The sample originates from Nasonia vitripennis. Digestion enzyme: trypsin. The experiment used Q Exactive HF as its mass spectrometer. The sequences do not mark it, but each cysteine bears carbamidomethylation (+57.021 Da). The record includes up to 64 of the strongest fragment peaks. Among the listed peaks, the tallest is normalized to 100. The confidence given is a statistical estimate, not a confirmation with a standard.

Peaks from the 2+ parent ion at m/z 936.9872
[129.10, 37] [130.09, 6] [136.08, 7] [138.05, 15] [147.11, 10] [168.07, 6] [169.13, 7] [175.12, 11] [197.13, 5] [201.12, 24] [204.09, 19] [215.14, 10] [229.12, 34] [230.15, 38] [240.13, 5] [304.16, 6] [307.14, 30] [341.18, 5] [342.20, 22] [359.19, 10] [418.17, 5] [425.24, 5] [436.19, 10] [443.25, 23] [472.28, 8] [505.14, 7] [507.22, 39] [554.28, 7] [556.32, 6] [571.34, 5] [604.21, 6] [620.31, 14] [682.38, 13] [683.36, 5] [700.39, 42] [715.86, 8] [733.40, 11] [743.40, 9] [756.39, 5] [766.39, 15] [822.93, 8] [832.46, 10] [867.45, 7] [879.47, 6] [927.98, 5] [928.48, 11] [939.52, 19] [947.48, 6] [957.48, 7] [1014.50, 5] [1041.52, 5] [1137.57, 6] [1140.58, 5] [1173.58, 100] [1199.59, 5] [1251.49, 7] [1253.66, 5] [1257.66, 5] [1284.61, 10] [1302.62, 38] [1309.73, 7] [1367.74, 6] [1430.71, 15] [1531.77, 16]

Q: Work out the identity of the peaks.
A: y1 +K 147.11, y2 +C 307.14, y3 +E 436.19, y4 +A 507.22, y5 +I 620.31, y6 +L 733.40, y7 +V 832.46, y8 +D 947.48, y10 +PE 1173.58, y11 +E 1302.62, y12 +K 1430.71, y12^2 715.86, y13 +T 1531.77, y13^2 766.39, y14^2 +I 822.93, y15^2 +I 879.47, b2 +DI 229.12, b3 +I 342.20, b4 +T 443.25, b5 +K 571.34, b6 +E 700.39, b10 1140.58, b11 +L 1253.66, y1-18 129.10, y1-17 130.09, y3-18 418.17, y11-18 1284.61, b4-18 425.24, b6-18 682.38, b6-17 683.36, a2 201.12, precursor-18^2 927.98, precursor-17^2 928.48, int IT-18 197.13, int IT 215.14, int TK 230.15, int TKE-18 341.18, int TKE 359.19, int ITKE 472.28, int PEDVL 554.28

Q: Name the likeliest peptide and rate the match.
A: DIITKEPEDVLIAECK - confident, 99%

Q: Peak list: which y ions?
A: y1, y2, y3, y4, y5, y6, y7, y8, y10, y11, y12, y13, y14 and y15.

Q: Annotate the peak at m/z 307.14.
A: The signal at m/z 307.14 corresponds to y2, namely the last 2 residues (CK), charge 1+.

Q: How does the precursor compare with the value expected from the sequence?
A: The calculated value is m/z 936.9848, and the resulting error is +2.6 ppm.

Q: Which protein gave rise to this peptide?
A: Apoptosis inhibitor 5 (A0A7M7Q944), residues 169 to 184.